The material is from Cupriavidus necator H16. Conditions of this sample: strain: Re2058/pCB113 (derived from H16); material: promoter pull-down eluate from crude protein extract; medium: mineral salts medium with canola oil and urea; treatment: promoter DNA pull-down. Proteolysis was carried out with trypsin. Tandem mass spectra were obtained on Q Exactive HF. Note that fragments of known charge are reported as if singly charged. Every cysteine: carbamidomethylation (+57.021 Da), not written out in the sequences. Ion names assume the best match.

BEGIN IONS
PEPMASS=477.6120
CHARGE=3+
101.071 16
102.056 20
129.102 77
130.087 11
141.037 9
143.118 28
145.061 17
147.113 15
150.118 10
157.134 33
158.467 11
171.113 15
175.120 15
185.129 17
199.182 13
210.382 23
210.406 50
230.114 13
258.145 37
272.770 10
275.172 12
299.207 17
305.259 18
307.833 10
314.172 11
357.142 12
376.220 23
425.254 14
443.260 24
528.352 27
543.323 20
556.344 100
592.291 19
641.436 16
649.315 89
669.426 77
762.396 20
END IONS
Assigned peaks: Q immonium at 101.071; E immonium at 102.056; y1-H2O at 129.102; y1-NH3 at 130.087; int GI-CO at 143.118; int SG at 145.061; y1 at 147.113; int GI at 171.113; int TQ at 230.114; y2-NH3 at 258.145; y2 at 275.172; b3 at 299.207; y3 at 376.220; b5-H2O at 425.254; b5 at 443.260; a6 at 528.352; b6 at 556.344; y5 at 592.291; a7 at 641.436; y6 at 649.315; b7 at 669.426; y7 at 762.396
Possible peptides: {"KGISGLLLGSETQK": "99%"}
Modified residues: none | Formula: C62H111N17O21 | Monoisotopic mass: 1429.8140 Da | Matched intensity: 72% | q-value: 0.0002 | Source protein: Universal stress protein (H16_A1211, Q0KCB9) | Observed mass: 1429.814 Da | Residues whose order the peaks leave open: K1-I3, S4-G5, S10-E11